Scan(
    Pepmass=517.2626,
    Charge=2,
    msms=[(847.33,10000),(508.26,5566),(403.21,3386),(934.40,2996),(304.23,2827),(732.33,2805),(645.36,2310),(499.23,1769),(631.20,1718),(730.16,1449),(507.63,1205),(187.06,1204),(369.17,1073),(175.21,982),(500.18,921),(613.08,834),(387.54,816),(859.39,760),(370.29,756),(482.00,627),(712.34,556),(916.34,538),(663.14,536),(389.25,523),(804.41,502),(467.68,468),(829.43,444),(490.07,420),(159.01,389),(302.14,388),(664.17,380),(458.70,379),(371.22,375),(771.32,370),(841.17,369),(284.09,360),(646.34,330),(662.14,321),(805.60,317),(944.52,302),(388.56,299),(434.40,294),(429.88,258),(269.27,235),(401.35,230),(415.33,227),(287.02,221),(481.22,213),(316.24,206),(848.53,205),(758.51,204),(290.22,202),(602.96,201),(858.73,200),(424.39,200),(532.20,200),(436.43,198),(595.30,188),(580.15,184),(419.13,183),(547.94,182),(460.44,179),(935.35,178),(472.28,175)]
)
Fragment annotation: 175.21 [y1] | 304.23 [y2] | 403.21 [y3] | 645.36 [y5] | 732.33 [y6] | 847.33 [y7] | 934.40 [y8] | 467.68 [y8++] | 187.06 [b2] | 302.14 [b3] | 389.25 [b4] | 631.20 [b6] | 859.39 [b8] | 287.02 [y2-NH3] | 499.23 [y4-NH3] | 829.43 [y7-H2O] | 916.34 [y8-H2O] | 284.09 [b3-H2O] | 712.34 [b7-H2O] | 159.01 [a2] | 508.26 [prec-H2O++] | 646.34 [y5 isotope] | 848.53 [y7 isotope] | 935.35 [y8 isotope]
Top candidate: VSDSELVER
P(correct): 99%
Modified residues: none
Precursor error: +1.8 ppm
Share of listed intensity explained: 71%
Cleavages seen: 7 of 8
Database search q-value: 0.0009
Order not shown by the fragments: E5-L6

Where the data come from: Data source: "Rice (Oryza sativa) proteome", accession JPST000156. The sample originates from Oryza sativa. Shotgun proteogenomics of undifferentiated cultured rice cells to build a proteome database that maps peptides to the rice genome and finds novel gene features. Tryptic digests were analysed unfractionated or after strong cation exchange or isoelectric focusing fractionation. Sample details: material: undifferentiated cultured cells; extract: tryptic digest; fraction: SCX fraction 2. Cleaved with trypsin. For these measurements the instrument was LTQ Orbitrap. Fragments were measured at unit resolution, so match them within 0.5 m/z.